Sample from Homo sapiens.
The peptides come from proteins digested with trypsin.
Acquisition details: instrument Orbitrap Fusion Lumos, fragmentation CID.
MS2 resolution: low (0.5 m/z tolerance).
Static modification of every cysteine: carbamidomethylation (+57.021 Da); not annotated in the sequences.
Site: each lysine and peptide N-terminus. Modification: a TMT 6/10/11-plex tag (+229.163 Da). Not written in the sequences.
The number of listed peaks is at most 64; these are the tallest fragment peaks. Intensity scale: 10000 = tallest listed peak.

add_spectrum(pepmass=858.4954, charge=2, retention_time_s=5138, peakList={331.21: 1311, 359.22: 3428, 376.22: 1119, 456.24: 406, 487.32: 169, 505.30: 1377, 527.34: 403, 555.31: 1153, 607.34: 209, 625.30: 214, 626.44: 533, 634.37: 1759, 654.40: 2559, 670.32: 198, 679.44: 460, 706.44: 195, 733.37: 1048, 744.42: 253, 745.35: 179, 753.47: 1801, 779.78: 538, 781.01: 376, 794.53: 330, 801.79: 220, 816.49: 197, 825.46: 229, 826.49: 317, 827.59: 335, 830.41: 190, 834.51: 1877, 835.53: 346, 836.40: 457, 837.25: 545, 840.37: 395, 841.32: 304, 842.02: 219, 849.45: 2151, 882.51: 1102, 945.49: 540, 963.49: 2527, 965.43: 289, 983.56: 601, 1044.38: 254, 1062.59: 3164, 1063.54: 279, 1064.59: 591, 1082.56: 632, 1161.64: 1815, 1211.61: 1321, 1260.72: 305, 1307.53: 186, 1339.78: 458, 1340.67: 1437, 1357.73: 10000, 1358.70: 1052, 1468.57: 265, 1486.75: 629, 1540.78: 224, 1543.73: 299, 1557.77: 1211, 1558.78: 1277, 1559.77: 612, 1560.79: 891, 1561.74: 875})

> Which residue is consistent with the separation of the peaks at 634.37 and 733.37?
Gap of 99.00 observed, consistent with residue mass 99.07 for valine (V).

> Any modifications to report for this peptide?
Modifications to report: none.

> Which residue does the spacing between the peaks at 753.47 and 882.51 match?
A gap of 129.04 fits glutamate (E), residue mass 129.04.

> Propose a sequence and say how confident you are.
EPVVVETVEEK - 99%

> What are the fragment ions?
1357.73 = y10; 359.22 = b1; 1062.59 = y7; 654.40 = b4; 963.49 = y6; 849.45 = precursor-H2O++; 834.51 = y5; 1161.64 = y8; 753.47 = b5; 634.37 = y3; 1340.67 = b10; 505.30 = y2; 1211.61 = b9; 331.21 = a1; 555.31 = b3; 376.22 = y1; 882.51 = b6; 1358.70 = y10 13C; 733.37 = y4; 1082.56 = b8; 983.56 = b7; 1064.59 = b8-H2O; 945.49 = y6-H2O; 626.44 = a4; 679.44 = y10++; 1339.78 = y10-H2O; 456.24 = b2; 527.34 = a3; 835.53 = y5 13C; 1260.72 = y9; 965.43 = b7-H2O; 1063.54 = y7 13C; 816.49 = y5-H2O; 487.32 = y2-H2O

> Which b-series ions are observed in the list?
b1, b2, b3, b4, b5, b6, b7, b8, b9 and b10.

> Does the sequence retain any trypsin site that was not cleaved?
None.

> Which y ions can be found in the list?
y1, y2, y3, y4, y5, y6, y7, y8, y9 and y10.

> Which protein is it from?
Large ribosomal subunit protein mL50 (MRPL50, Q8N5N7), residues 35 to 45.